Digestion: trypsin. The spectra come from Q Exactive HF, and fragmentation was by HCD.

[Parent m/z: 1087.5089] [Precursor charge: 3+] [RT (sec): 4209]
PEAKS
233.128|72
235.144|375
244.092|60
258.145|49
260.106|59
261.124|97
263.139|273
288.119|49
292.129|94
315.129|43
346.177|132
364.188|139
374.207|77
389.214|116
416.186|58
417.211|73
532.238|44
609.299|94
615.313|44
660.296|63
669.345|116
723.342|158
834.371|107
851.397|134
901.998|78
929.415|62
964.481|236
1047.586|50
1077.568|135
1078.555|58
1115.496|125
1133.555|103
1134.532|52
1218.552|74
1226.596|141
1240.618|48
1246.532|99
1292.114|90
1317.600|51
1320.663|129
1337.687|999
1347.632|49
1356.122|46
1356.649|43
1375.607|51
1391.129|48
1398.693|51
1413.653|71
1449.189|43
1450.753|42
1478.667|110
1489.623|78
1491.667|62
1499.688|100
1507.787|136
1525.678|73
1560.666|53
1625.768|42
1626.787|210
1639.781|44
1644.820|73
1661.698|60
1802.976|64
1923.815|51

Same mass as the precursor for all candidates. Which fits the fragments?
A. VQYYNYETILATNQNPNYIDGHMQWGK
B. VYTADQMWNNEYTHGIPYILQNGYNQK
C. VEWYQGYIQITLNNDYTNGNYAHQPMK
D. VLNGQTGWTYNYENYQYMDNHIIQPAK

B (VYTADQMWNNEYTHGIPYILQNGYNQK). Counting the matched b and y ions gives 1 for A, 22 for B, 0 for C and 0 for D.

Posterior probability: 0.99
Matched peaks: 233.128: internal PY-CO, 235.144: a2, 244.092: internal DQ, 258.145: y2-NH3, 260.106: internal QM, 261.124: internal PY, 263.139: b2, 288.119: internal TAD, 315.129: internal ADQ, 346.177: b3-H2O, 364.188: b3, 374.207: internal IPY, 389.214: y3, 417.211: b4-H2O, 532.238: b5-H2O, 609.299: y5, 660.296: b6-H2O, 669.345: y11++, 723.342: y6, 834.371: y7-NH3, 851.397: y7, 964.481: y8, 1077.568: y9, 1133.555: y19++, 1226.596: y20++, 1240.618: y10, 1292.114: y21++, 1317.600: b22-H2O++, 1320.663: y11-NH3, 1337.687: y11, 1347.632: y22-NH3++, 1356.122: y22++, 1413.653: y23++, 1449.189: y24++, 1450.753: y12, 1499.688: y25++, 1507.787: y13, 1644.820: y14, 1923.815: b16